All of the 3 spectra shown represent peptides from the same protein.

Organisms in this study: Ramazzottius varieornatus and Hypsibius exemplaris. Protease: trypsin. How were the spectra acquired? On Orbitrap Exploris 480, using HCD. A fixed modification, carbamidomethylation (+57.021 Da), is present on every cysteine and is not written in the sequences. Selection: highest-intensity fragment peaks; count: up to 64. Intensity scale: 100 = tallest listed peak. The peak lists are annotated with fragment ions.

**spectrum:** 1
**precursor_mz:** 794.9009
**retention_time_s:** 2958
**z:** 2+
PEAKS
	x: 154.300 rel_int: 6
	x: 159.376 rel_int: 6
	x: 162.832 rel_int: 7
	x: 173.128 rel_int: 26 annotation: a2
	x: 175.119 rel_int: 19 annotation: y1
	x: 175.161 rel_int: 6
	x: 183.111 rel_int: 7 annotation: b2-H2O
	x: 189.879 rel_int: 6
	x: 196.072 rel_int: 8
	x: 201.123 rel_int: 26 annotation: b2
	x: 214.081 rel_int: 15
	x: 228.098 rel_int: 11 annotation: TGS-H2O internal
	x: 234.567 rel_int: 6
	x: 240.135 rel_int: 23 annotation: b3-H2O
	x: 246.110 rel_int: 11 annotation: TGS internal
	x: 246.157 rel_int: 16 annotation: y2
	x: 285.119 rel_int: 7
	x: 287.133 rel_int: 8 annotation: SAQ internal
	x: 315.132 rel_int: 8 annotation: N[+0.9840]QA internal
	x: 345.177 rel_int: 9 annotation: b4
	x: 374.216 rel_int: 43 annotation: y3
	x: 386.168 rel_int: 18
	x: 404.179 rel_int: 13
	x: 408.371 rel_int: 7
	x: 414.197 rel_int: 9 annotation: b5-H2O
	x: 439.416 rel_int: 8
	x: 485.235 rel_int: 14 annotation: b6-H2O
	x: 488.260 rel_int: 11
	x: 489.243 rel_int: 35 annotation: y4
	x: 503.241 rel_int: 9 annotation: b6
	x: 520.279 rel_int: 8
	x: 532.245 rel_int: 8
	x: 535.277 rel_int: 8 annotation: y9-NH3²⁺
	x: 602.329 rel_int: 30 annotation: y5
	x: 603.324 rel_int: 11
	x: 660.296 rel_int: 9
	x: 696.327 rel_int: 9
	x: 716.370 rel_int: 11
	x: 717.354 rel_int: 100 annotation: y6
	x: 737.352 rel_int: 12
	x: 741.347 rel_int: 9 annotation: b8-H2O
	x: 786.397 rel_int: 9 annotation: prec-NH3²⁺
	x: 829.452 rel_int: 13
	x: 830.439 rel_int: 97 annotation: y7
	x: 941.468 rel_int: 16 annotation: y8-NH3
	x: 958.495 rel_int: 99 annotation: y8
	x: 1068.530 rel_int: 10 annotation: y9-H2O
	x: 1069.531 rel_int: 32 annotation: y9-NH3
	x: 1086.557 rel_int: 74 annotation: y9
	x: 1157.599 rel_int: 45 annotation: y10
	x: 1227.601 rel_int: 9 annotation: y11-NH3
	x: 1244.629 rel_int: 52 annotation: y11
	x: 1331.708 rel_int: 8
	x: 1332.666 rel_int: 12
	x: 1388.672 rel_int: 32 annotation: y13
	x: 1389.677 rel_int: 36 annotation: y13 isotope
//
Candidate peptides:
1. VTGSSAQQIDIN[+0.9840]QAR | strong, 95%

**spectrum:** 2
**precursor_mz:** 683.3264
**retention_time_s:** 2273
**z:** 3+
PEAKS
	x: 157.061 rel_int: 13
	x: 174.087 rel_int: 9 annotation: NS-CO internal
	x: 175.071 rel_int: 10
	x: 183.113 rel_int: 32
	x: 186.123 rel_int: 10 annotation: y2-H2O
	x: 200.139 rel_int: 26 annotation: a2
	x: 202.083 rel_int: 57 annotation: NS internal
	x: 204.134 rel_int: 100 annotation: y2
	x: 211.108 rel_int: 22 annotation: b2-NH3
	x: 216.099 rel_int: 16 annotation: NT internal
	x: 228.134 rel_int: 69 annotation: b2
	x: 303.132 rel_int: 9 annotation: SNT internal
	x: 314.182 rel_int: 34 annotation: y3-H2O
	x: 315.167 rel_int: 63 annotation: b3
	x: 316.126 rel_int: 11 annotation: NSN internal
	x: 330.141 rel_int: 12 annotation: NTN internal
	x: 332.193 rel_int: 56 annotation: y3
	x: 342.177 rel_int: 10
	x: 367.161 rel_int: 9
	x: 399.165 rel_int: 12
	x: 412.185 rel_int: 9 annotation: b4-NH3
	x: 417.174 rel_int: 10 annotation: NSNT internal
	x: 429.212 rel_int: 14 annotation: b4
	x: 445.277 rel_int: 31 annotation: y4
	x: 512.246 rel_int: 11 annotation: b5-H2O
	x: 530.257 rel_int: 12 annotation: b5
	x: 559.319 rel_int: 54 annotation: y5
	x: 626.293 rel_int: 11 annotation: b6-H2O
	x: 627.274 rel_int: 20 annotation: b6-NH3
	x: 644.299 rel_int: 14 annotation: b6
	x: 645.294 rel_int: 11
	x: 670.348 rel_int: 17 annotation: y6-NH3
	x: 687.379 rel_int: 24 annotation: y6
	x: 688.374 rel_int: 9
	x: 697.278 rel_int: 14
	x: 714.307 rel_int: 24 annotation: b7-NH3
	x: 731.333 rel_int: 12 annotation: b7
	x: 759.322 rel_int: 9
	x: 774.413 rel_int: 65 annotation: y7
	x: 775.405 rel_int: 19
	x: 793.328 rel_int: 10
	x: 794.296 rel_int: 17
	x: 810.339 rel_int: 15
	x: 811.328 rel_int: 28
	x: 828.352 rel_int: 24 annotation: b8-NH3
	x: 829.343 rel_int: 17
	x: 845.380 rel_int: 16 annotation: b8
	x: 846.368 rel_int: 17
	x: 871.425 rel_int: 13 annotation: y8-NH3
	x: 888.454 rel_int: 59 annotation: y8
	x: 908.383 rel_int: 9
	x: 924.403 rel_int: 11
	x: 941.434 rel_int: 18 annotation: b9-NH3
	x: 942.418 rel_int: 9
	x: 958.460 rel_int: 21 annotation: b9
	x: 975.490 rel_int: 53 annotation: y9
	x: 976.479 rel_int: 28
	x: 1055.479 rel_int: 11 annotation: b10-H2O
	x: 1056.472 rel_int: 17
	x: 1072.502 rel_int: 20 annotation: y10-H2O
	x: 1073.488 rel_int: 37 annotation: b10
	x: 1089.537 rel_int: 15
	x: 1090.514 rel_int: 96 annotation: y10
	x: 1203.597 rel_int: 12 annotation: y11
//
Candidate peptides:
1. LNSNTNSNLN[+0.9840]SNSQNIQGK | strong, 85%
2. LNSNTNSN[+0.9840]LNSNSQNIQGK | very weak, 5%

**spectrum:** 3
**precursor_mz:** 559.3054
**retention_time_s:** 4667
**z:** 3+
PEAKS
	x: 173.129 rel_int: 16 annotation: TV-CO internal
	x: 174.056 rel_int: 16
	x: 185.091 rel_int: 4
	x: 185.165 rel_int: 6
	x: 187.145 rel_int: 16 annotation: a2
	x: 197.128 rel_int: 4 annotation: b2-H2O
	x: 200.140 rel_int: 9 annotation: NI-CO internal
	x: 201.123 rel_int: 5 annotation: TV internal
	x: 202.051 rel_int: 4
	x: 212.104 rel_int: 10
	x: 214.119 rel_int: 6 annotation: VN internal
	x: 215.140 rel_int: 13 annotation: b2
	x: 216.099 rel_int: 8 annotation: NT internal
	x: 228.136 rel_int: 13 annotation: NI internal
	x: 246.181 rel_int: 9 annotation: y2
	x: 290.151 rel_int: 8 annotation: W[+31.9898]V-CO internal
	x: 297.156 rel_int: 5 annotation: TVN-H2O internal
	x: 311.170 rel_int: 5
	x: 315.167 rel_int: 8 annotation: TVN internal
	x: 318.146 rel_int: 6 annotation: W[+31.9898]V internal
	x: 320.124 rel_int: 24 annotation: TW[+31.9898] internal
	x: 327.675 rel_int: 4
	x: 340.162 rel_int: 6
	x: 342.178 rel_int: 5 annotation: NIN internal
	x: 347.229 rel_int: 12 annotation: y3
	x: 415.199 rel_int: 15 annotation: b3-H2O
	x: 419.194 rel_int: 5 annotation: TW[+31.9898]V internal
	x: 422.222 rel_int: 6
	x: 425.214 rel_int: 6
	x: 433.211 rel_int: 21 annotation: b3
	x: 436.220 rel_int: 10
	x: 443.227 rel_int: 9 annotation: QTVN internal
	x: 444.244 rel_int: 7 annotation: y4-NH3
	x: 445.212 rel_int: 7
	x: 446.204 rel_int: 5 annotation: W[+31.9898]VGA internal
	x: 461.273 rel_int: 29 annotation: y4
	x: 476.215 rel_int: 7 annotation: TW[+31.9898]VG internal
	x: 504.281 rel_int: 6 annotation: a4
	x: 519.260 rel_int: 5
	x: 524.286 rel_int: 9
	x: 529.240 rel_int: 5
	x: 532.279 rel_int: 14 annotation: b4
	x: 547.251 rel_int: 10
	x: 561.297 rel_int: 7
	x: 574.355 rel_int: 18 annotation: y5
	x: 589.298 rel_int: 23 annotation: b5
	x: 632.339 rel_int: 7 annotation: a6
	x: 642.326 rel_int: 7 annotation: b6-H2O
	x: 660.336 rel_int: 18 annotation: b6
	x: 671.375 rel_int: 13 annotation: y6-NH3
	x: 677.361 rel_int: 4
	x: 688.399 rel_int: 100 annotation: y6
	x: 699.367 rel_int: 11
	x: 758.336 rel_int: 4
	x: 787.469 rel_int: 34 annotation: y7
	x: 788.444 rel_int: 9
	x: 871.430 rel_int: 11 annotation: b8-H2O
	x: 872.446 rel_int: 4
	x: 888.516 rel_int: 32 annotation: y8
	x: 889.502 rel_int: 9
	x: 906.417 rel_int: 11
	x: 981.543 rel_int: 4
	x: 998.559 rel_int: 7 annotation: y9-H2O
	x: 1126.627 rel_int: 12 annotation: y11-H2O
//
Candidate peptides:
1. ITW[+31.9898]VGAQTVNINTVK | strong, 90%

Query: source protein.
SEA domain-containing protein (RvY_16129-2, A0A1D1VXD7, Ramazzottius varieornatus).

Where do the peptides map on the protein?
VTGSSAQQIDINQAR (97-111), ITWVGAQTVNINTVK (439-453), LNSNTNSNLNSNSQNIQGK (544-562).

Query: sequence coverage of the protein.
Coverage = 49/931 residues = 5%.